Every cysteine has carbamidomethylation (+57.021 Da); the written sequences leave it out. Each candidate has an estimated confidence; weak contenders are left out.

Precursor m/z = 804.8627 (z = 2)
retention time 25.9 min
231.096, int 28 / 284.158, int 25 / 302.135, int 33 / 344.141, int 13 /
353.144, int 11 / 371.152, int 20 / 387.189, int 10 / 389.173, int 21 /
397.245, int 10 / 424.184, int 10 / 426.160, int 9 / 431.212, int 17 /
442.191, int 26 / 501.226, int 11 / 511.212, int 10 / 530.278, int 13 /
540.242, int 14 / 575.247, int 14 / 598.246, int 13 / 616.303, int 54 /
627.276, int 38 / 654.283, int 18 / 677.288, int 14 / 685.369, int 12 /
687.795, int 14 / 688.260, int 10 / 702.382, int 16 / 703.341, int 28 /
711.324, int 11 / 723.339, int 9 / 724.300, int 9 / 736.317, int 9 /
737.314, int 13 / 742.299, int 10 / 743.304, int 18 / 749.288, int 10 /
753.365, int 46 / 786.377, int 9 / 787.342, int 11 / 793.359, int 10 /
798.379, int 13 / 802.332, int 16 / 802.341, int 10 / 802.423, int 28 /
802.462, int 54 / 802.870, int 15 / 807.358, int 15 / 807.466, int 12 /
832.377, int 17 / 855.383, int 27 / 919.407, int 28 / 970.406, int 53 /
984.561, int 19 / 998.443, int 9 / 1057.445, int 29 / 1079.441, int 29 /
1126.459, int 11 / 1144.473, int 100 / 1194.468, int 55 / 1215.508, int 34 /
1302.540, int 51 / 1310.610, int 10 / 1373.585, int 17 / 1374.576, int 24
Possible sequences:
#1 VTTLDCSESPSEAGR | 0.99
Elemental formula: C63H105N19O28S
Error: +0.7 ppm
Explained intensity: 24%
Cleavages seen: 7 of 14
Stretches of unproven order: V1-T3, P10-R15
Marked peaks: 284.158 = b3-18 | 397.245 = b4-18 | 431.212 = internal-TTLD | 442.191 = internal-PSEAG | 530.278 = b5 | 616.303 = y6 | 654.283 = y12^2+ | 703.341 = y7 | 832.377 = y8 | 919.407 = y9 | 1079.441 = y10 | 1194.468 = y11

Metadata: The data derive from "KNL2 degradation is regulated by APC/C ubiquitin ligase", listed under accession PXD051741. Organism of origin: Arabidopsis thaliana. The digest was prepared with trypsin. MS instrument: maXis.